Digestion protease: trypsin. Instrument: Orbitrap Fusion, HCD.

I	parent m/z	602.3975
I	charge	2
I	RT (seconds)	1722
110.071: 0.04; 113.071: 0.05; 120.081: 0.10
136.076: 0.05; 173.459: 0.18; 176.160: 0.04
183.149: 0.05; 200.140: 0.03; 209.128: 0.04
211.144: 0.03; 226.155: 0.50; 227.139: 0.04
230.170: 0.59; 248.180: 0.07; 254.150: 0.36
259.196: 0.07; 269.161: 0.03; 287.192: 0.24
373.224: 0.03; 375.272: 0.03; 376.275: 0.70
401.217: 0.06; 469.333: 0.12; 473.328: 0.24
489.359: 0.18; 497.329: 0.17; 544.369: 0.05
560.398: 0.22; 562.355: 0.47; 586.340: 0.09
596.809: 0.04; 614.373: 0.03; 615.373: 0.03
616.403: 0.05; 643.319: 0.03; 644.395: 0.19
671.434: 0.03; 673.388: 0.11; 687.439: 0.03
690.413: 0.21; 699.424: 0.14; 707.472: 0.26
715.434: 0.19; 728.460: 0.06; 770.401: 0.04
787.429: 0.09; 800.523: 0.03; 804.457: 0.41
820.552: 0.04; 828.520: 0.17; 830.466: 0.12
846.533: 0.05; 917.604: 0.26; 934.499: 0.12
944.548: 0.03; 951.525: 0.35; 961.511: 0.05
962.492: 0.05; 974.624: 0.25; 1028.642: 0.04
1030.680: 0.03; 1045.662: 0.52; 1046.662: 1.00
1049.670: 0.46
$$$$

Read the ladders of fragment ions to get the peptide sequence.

For the precursor at m/z 602.3975 in charge state 2+, the neutral mass is 1202.780 Da.

y series (read from the C-terminus; start 19.018, water plus a proton):
y1 376.275: +357.257 = K(+229.16)
y2 489.359: +113.084 = L/I
y3 560.398: +71.039 = A
y4 707.472: +147.074 = F
y5 820.552: +113.080 = L/I
y6 917.604: +97.052 = P
Whole peptide (MH+) minus the last y ion: 286.18 = G with the terminal +229.16

The b ladder begins at 1.007 (a proton) and is read from the N-terminus:
b1 287.192: +286.185 = G with the terminal +229.16
b3 497.329: +210.137 = maybe L/I + P; order not shown
b4 644.395: +147.066 = F
b5 715.434: +71.039 = A
b6 828.520: +113.086 = L/I
From: last b ion; to: whole peptide (MH+ - H2O); difference: 357.26 = K(+229.16)

With a calculated mass of 1202.779 Da, (tmt)-GPIFALK(tmt) is the matched peptide. Note that the steps do not separate L from I.

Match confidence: very strong
Peaks accounted for: 120.081 [Imm-F], 230.170 [cleaved tag], 259.196 [a1], 287.192 [b1], 376.275 [y1], 469.333 [a3], 489.359 [y2], 497.329 [b3], 560.398 [y3], 616.403 [a4], 644.395 [b4], 687.439 [a5], 707.472 [y4], 715.434 [b5], 800.523 [a6], 820.552 [y5], 828.520 [b6], 917.604 [y6]